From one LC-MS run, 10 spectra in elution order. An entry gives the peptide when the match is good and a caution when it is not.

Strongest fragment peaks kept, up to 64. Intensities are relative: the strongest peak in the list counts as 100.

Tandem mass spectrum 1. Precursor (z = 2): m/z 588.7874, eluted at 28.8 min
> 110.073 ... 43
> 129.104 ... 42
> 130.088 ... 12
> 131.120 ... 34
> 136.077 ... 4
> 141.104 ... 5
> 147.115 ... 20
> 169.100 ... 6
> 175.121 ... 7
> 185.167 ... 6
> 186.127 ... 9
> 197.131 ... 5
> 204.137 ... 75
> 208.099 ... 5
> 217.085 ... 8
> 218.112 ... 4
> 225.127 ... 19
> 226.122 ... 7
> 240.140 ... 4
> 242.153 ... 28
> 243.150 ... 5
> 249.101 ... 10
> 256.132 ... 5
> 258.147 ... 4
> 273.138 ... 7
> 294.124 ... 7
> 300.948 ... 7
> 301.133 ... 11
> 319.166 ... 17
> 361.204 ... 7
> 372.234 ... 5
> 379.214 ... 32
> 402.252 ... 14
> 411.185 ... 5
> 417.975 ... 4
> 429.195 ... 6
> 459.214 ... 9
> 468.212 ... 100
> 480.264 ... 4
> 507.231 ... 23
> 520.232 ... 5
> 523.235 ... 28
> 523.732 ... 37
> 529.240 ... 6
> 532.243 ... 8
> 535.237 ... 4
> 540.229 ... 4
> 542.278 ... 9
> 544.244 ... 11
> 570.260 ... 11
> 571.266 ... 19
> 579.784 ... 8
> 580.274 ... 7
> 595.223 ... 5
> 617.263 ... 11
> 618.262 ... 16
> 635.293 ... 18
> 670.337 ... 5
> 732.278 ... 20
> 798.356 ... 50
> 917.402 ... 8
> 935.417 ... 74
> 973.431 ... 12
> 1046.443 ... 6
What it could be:
* IQHYQGMDGK 99%
Molecular formula: C50H77N15O16S | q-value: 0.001 | Observed mass: 1175.560 Da | Specificity: one end was not made by the enzyme
Explained peaks:
- 468.21: y8++
- 204.14: y2
- 935.42: y8
- 798.36: y7
- 110.07: Imm-H
- 129.10: y1-H2O
- 523.73: y9-NH3++
- 379.21: b3
- 242.15: b2
- 523.24: y9-H2O++
- 507.23: y5
- 147.12: y1
- 225.13: b2-NH3
- 635.29: y6
- 319.17: y3
- 618.26: y6-NH3
- 130.09: y1-NH3
- 973.43: b8
- 301.13: HY internal
- 186.13: y2-H2O
- 542.28: b4
- 917.40: y8-H2O
- 532.24: y9++
- 579.78: parent-H2O++
- 273.14: HY-CO internal
- 580.27: parent-NH3++
- 361.20: b3-H2O
- 1046.44: y9-NH3
- 429.20: QHY internal
- 670.34: b5
- 136.08: Imm-Y

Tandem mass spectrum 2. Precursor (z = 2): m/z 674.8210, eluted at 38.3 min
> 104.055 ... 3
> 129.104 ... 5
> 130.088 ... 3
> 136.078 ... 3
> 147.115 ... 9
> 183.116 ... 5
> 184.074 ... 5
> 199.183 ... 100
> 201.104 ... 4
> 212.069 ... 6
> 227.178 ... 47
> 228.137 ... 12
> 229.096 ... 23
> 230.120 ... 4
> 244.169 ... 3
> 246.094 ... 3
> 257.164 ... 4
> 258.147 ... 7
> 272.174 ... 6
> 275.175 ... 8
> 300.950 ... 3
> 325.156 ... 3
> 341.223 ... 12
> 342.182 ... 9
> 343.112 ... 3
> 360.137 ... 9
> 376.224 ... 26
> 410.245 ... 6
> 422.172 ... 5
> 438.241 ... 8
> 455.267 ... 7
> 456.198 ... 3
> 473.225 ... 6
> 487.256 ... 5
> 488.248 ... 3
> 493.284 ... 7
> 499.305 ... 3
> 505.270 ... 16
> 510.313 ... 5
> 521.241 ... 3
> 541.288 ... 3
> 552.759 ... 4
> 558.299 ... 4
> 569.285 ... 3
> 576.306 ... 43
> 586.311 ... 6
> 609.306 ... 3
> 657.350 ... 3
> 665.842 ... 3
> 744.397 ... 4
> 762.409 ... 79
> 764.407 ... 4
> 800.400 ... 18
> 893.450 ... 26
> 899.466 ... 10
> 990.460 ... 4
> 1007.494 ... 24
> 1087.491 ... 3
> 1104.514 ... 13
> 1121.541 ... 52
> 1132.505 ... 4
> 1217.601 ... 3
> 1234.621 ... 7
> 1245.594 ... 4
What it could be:
* GN(deam)GGYVGEDNIPR 30%
* other 70%
Observed mass: 1347.627 Da
Explained peaks:
- 800.40: y7
- 899.47: y8
- 212.07: b3-H2O
- 272.17: y2
- 499.31: y4
- 136.08: Imm-Y

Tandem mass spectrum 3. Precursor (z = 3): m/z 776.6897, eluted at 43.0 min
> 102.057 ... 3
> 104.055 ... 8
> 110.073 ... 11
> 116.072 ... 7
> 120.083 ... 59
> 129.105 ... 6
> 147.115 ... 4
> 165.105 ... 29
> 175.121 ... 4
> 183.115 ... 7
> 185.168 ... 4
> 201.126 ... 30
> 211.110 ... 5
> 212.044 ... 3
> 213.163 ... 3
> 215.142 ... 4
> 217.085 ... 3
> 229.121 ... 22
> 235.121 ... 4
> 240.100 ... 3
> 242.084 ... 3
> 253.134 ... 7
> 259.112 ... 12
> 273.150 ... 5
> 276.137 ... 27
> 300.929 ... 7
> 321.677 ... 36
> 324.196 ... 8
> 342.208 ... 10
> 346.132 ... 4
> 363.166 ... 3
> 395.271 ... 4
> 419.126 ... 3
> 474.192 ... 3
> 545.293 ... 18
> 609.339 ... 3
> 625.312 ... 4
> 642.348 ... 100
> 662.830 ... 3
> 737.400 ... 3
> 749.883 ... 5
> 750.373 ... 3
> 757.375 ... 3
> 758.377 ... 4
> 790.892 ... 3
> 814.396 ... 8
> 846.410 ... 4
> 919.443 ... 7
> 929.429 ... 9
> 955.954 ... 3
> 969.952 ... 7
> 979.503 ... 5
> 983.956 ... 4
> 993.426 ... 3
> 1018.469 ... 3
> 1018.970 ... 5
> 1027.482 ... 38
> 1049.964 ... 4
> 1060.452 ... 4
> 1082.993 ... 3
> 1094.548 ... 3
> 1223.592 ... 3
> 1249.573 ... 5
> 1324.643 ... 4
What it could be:
* EVLVEMHGNNGSMDGDPPAAMR via the M+1 peak 90%
Molecular formula: C94H151N29O34S3 | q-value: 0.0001 | Observed mass: 2327.047 Da (M+1 peak)
Explained peaks:
- 642.35: y6
- 321.68: y6++
- 201.13: a2
- 229.12: b2
- 545.29: y5
- 110.07: Imm-H
- 342.21: b3
- 929.43: y9
- 324.20: b3-H2O
- 104.06: Imm-M
- 814.40: y8
- 211.11: b2-H2O
- 273.15: y5++
- 1249.57: b12-H2O
- 1049.96: y20++
- 758.38: y7 13C
- 175.12: y1
- 185.17: VL-CO internal
- 993.43: y19++
- 213.16: VL internal
- 757.38: y7
- 102.06: a1
- 419.13: MDGD internal

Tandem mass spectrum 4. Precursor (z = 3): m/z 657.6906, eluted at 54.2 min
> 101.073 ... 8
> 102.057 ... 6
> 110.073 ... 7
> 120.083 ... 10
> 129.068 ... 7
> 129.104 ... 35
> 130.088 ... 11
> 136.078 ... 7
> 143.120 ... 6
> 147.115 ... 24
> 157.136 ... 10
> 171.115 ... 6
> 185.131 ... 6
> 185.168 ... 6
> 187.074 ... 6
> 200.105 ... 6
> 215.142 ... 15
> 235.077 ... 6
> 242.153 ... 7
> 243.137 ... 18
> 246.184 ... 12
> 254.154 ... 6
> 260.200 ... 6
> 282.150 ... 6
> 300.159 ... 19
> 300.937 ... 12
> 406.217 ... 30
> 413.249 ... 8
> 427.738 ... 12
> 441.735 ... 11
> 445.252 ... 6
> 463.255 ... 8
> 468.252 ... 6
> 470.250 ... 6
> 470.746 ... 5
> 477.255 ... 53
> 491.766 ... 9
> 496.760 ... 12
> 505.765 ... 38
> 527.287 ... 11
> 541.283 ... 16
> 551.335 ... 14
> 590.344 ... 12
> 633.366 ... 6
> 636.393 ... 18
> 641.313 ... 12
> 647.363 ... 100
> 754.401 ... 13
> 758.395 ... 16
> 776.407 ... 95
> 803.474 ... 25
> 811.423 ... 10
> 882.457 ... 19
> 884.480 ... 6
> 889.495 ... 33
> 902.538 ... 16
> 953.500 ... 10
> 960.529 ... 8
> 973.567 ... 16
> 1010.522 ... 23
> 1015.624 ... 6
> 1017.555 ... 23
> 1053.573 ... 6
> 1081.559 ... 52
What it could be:
* SM(ox)VGHLLGAAGAIEGIAC(cam)VK via the M+1 peak 99%
Molecular formula: C84H144N24O26S2 | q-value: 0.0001 | Observed mass: 1970.050 Da (M+1 peak)
Explained peaks:
- 647.36: y6
- 776.41: y7
- 477.26: y4
- 1081.56: b12
- 505.77: b11++
- 129.10: y1-H2O
- 889.50: y8
- 406.22: y3
- 147.12: y1
- 1010.52: b11
- 1017.56: y10
- 882.46: b9
- 300.16: IEG internal
- 243.14: IE internal
- 758.40: y7-H2O
- 541.28: b12++
- 215.14: IE-CO internal
- 754.40: b7
- 246.18: y2
- 590.34: y5
- 496.76: b11-H2O++
- 641.31: b6
- 130.09: y1-NH3
- 441.74: b9++
- 953.50: b10
- 811.42: b8
- 157.14: AI-CO internal
- 960.53: y9
- 101.07: GA-CO internal
- 242.15: LGA internal
- 129.07: GA internal
- 110.07: Imm-H
- 200.11: GAA internal
- 445.25: y8++
- 171.12: LG internal
- 185.13: AI internal
- 235.08: b2
- 282.15: IEG-H2O internal
- 187.07: EG internal
- 143.12: LG-CO internal
- 102.06: Imm-E
- 468.25: b10-H2O++

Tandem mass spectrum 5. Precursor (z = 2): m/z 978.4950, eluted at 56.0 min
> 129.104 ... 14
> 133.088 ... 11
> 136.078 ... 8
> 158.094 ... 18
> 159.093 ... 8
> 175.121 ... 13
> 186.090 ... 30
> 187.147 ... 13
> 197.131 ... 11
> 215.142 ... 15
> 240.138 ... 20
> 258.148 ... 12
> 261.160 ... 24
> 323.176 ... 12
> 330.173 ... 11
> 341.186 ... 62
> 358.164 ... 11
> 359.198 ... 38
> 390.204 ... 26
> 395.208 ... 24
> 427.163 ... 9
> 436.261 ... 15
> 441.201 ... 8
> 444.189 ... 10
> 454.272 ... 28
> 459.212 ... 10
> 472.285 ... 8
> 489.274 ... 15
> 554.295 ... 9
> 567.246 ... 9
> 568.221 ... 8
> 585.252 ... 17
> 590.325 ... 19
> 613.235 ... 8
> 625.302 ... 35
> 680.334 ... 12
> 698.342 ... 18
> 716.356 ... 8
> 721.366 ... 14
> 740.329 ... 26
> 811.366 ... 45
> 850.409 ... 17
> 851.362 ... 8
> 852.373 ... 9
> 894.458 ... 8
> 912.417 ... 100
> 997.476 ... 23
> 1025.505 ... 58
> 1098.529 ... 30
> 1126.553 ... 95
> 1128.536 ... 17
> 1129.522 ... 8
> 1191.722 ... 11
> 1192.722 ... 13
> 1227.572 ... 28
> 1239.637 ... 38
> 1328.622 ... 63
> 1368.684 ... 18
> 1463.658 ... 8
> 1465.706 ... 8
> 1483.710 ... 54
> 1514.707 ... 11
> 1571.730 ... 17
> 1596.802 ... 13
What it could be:
* GSITIDELTLTADTEGYR via the M+1 peak 99%
Molecular formula: C83H135N21O33 | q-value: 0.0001 | Observed mass: 1954.975 Da (M+1 peak)
Explained peaks:
- 912.42: y8
- 1126.55: y10
- 341.19: b4-H2O
- 1025.51: y9
- 1483.71: y13
- 811.37: y7
- 359.20: b4
- 1239.64: y11
- 625.30: y5
- 454.27: b5-H2O
- 740.33: y6
- 395.21: y3
- 240.14: b3-H2O
- 1368.68: y12
- 698.34: b7-H2O
- 158.09: y1-NH3
- 215.14: IT internal
- 175.12: y1
- 1596.80: y14
- 187.15: IT-CO internal
- 258.15: b3
- 197.13: IT-H2O internal
- 358.16: IDE internal
- 459.21: TIDE internal
- 136.08: Imm-Y
- 472.29: b5
- 1465.71: y13-H2O
- 716.36: b7

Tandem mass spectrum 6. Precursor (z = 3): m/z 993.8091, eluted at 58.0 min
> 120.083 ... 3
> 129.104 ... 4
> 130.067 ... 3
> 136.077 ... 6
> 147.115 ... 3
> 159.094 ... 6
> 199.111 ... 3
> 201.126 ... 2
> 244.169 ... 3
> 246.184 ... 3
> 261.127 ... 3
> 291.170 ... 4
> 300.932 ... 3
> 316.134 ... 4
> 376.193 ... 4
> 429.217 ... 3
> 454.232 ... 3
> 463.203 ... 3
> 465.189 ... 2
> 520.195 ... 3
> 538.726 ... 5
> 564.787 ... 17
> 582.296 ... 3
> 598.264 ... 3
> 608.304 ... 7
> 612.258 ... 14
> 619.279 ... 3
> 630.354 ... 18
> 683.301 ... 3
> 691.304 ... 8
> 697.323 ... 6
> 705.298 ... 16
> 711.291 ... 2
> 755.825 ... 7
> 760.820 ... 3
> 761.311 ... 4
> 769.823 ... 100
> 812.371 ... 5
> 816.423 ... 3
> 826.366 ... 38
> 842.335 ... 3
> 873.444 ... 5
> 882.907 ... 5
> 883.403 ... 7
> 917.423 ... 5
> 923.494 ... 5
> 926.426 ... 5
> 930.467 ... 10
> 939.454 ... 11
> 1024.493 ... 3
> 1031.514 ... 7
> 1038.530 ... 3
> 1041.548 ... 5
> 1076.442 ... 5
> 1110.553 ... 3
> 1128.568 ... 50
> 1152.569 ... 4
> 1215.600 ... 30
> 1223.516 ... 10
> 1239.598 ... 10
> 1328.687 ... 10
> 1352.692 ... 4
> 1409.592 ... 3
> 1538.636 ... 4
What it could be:
* N(-nh3)NGGGHANHSFFWEILSPTGGGEPTGEVK 30%
* NN(-nh3)GGGHANHSFFWEILSPTGGGEPTGEVK 30%
* NNGGGHAN(-nh3)HSFFWEILSPTGGGEPTGEVK 15%
* other 25%
Too few site-determining ions to place the modification firmly.
Observed mass: 2978.405 Da
Explained peaks under the best match:
- 769.82: b14++
- 1128.57: y12
- 826.37: b15++
- 1215.60: y13
- 630.35: y6
- 564.79: y12++
- 705.30: b13++
- 612.26: b12++
- 1223.52: b12
- 1328.69: y14
- 930.47: y10
- 883.40: b16++ 13C
- 1031.51: y11
- 608.30: y13++
- 159.09: Imm-W
- 926.43: b17++
- 1076.44: b11
- 538.73: b11++
- 873.44: y9
- 882.91: b16++
- 917.42: b17-H2O++
- 316.13: WE internal
- 129.10: y1-H2O
- 761.31: b14-NH3++
- 1538.64: b14
- 147.12: y1
- 1110.55: y12-H2O
- 1409.59: b13
- 842.34: b9
- 246.18: y2
- 463.20: FWE internal
- 429.22: WEI internal
- 760.82: b14-H2O++
- 520.20: b6
- 816.42: y8
- 199.11: PT internal
- 120.08: Imm-F
- 465.19: b10++
- 201.13: LS internal

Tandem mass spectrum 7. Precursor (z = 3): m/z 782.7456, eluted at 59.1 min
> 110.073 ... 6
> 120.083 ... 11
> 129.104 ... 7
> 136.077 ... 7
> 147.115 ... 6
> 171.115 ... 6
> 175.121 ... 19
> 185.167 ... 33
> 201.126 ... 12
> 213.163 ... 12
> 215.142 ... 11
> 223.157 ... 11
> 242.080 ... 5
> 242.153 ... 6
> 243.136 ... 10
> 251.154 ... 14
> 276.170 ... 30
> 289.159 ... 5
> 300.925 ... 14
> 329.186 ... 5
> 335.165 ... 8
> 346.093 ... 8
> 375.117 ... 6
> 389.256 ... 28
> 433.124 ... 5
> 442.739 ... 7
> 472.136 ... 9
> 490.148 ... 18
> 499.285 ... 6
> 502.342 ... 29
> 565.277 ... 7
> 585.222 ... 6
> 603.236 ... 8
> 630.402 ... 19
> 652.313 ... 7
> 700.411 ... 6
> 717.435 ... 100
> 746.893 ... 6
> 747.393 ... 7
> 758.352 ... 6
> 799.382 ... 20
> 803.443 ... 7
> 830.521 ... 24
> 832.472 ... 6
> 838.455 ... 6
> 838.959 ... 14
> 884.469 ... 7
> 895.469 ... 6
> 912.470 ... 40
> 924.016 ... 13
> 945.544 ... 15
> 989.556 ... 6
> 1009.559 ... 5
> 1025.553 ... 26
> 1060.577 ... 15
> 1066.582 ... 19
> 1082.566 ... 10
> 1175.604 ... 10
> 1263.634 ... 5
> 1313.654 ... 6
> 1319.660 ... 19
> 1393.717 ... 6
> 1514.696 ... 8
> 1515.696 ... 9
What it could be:
* LEANHSFLLGSDDDISQLLTR via the M+2 peak 99%
Molecular formula: C101H162N28O36 | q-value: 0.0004 | Observed mass: 2345.215 Da (M+2 peak)
Explained peaks:
- 717.44: y6
- 912.47: b8
- 276.17: y2
- 502.34: y4
- 389.26: y3
- 1025.55: b9
- 830.52: y7
- 799.38: b7
- 175.12: y1
- 1319.66: y12
- 630.40: y5
- 945.54: y8
- 1060.58: y9
- 201.13: IS internal
- 120.08: Imm-F
- 215.14: a2
- 1175.60: y10
- 243.14: b2
- 1515.70: b14 13C
- 1514.70: b14
- 346.09: DDD internal
- 884.47: a8
- 652.31: b6
- 565.28: b5
- 171.12: LG internal
- 375.12: GSDD internal
- 110.07: Imm-H
- 700.41: y6-NH3
- 242.15: QL internal
- 329.19: ISQ internal
- 433.12: SDDD internal

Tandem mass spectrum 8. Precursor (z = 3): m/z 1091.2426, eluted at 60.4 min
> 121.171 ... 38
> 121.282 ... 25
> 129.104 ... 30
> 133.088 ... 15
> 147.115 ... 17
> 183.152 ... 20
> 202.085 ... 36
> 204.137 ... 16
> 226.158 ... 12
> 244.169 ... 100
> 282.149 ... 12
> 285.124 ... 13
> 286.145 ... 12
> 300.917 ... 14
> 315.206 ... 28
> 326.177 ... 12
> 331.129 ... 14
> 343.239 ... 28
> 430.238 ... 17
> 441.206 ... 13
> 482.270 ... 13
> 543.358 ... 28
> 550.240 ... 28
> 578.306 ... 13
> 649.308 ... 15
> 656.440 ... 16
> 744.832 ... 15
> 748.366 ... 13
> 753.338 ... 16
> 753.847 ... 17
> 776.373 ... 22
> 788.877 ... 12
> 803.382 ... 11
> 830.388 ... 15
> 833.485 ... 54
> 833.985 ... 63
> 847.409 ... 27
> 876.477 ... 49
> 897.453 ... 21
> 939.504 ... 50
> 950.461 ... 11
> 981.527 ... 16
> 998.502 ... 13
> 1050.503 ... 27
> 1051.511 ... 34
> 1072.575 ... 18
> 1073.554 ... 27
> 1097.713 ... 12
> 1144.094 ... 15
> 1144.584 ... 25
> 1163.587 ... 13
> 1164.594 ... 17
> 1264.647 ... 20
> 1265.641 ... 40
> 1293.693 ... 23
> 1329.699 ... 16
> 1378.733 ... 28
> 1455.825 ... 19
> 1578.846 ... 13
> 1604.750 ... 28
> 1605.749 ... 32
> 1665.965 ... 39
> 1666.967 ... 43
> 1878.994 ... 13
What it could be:
* SNEKPGGNITGTSDM(ox)VPIDDQTNLLLSIVPK via the M+2 peak 90%
Molecular formula: C139H233N37O51S | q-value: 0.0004 | Observed mass: 3270.706 Da (M+2 peak)
Explained peaks:
- 244.17: y2
- 833.99: y15++ 13C
- 833.49: y15++
- 1666.97: y15 13C
- 1665.97: y15
- 202.09: b2
- 1605.75: b16 13C
- 129.10: y1-H2O
- 1604.75: b16
- 343.24: y3
- 543.36: y5
- 897.45: b9
- 1455.83: y13
- 147.12: y1
- 753.85: b15++ 13C
- 753.34: b15++
- 656.44: y6
- 744.83: b15-NH3++
- 331.13: b3
- 441.21: PIDD internal
- 998.50: b10
- 1097.71: y10
- 326.18: PID internal
- 226.16: y2-H2O

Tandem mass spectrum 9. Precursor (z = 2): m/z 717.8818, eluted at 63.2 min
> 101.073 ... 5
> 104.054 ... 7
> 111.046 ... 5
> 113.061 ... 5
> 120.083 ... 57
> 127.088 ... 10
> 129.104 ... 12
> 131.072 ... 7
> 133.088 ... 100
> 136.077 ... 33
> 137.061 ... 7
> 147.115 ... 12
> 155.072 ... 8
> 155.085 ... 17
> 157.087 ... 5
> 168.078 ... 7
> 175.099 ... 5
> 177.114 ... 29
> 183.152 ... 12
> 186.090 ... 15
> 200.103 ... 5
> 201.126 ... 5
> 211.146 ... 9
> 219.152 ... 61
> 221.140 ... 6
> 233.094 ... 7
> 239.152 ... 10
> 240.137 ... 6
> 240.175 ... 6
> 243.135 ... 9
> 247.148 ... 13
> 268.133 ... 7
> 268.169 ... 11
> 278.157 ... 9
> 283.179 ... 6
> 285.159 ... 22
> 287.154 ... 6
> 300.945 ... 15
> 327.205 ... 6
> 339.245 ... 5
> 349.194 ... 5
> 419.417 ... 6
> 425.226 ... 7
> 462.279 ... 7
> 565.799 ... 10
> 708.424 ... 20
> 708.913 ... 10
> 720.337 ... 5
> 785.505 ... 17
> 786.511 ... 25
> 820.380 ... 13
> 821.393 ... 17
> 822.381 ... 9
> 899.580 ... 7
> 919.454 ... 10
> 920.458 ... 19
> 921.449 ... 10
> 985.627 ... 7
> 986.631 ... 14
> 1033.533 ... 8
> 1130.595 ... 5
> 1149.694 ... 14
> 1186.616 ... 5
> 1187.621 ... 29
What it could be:
* FVGPIVTYMFMK via the M+2 peak 80%
* other 20%
Observed mass: 1433.749 Da (M+2 peak)
Explained peaks:
- 219.15: a2
- 120.08: Imm-F
- 136.08: Imm-Y
- 1187.62: y10 13C
- 920.46: y7 13C
- 247.15: b2
- 820.38: y6
- 129.10: y1-H2O
- 147.12: y1
- 268.17: GPI internal
- 919.45: y7
- 278.16: y2
- 104.05: Imm-M
- 425.23: y3
- 1186.62: y10

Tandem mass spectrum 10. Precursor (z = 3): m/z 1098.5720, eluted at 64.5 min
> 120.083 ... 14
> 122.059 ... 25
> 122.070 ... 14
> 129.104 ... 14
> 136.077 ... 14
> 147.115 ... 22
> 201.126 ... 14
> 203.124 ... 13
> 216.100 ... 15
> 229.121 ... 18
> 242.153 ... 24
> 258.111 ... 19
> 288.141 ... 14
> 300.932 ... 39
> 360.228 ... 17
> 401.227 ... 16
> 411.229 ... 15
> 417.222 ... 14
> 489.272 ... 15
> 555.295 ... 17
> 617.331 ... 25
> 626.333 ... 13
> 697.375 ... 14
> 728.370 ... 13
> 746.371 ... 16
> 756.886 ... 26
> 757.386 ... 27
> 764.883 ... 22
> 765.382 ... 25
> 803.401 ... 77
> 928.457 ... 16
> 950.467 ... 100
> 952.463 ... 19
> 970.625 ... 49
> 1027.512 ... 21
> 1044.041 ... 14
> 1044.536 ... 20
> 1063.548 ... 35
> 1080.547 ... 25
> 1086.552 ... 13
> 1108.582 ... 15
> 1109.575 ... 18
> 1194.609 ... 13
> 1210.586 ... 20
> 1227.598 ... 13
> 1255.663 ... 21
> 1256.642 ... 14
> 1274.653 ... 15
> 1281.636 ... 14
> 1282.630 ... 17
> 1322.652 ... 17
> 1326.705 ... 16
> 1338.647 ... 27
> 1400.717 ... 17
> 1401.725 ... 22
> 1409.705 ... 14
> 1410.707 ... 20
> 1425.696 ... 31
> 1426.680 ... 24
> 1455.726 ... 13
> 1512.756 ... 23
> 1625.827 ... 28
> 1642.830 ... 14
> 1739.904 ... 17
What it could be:
* MVGIILASHGEFAEGILQSGAM(ox)IFGEQENVK via the M+2 peak 98%
Molecular formula: C145H231N37O46S2 | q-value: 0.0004 | Observed mass: 3292.694 Da (M+2 peak)
Explained peaks:
- 950.47: y8
- 803.40: y7
- 1063.55: y9
- 1425.70: y13
- 1625.83: b16
- 757.39: b15++ 13C
- 1338.65: y12
- 756.89: b15++
- 617.33: y5
- 242.15: LQ internal
- 1512.76: b15
- 147.12: y1
- 1255.66: b12
- 1210.59: y10
- 258.11: EQ internal
- 360.23: y3
- 1282.63: y11 13C
- 401.23: b4
- 746.37: y6
- 1326.71: b13
- 1108.58: b11
- 489.27: y4
- 216.10: QS internal
- 1274.65: y12-CH4SO
- 129.10: y1-H2O
- 288.14: b3
- 120.08: Imm-F
- 1281.64: y11
- 1455.73: b14
- 203.12: a2
- 728.37: b14++

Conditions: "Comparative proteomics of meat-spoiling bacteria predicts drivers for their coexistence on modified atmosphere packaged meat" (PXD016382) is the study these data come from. Sample details: material: bacterial cells; medium: meat simulation medium; time: exponential growth phase. Proteins were cut into peptides with trypsin. Instrument used: Q Exactive HF-X. Fragmentation used: HCD.